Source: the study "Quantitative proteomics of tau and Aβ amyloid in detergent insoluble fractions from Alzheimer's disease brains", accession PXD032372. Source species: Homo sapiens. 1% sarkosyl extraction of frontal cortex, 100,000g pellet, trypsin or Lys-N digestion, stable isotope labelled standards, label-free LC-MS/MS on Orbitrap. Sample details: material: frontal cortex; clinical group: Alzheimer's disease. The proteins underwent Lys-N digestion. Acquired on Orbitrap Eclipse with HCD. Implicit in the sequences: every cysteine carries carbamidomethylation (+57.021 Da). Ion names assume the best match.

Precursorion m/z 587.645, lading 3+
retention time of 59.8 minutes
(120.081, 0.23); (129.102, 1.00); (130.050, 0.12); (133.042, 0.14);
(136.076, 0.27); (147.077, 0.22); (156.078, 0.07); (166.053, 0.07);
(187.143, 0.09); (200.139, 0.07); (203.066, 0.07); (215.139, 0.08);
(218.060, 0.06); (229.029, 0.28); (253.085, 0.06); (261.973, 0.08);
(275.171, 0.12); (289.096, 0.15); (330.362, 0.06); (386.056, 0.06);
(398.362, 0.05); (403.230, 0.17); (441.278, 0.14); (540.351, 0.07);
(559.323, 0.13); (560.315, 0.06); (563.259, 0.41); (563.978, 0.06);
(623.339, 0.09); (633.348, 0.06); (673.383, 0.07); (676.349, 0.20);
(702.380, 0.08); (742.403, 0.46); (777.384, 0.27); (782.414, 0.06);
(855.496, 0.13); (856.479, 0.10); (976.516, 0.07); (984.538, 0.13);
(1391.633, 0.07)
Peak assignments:
ion	m/z
b2-H2O++	120.081
y1-NH3	130.050
imm. C(cam)	133.042
y1	147.077
int TI-CO	187.143
int AK	200.139
int SD	203.066
int TI	215.139
int CG	218.060
y2	275.171
int CGA	289.096
y4	403.230
b4	441.278
b5	540.351
y5	563.259
y6	676.349
b7	742.403
y7	777.384
b8	855.496
b9	984.538
What it could be:
  KQALVSDLETICGAKQ	0.99
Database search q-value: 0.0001
Protein match: Tripartite motif-containing protein 3 (TRIM3, O75382)
Taxon: Homo sapiens
Order taken from the database: K1-L4, S6-D7, G13-A14